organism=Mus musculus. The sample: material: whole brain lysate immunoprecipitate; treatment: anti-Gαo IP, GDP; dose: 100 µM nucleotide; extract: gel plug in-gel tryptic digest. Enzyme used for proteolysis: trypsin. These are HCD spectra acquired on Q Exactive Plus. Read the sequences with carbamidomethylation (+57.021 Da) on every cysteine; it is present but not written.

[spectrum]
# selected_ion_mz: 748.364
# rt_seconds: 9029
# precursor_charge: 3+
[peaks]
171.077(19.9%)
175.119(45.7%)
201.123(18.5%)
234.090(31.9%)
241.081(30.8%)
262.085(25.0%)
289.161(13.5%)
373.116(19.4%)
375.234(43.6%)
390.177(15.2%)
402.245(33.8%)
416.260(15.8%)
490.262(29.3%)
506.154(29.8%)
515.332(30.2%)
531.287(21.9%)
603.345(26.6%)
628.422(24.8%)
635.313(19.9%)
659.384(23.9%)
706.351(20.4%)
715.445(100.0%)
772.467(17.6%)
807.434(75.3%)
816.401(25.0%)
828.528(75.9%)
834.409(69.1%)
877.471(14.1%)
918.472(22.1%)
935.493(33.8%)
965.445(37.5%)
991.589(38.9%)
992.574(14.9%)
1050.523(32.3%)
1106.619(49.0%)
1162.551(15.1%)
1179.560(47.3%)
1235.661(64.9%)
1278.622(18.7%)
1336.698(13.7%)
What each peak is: 175.119 = y1; 201.123 = int SL; 375.234 = y3; 390.177 = b3-H2O; 490.262 = y4; 603.345 = y5; 635.313 = b5; 706.351 = b6; 807.434 = y7; 816.401 = b7-H2O; 834.409 = b7; 918.472 = y8-NH3; 935.493 = y8; 965.445 = b8; 1050.523 = y9; 1179.560 = y10; 1278.622 = y11
Ranking: {"(ac)-LHDINAQMVEDQGFLDSLR": "85%"}
Mods: acetylation on the N-terminus; Elemental formula: C96H151N27O33S; Intensity explained: 44%; Bonds covered: 12 of 18; From protein: AP-2 complex subunit beta (Ap2b1, Q9DBG3); Residues: 148-166; Protein's organism: Mus musculus; Residues the ladder does not order: L1-N5, G13-F14, S17-L18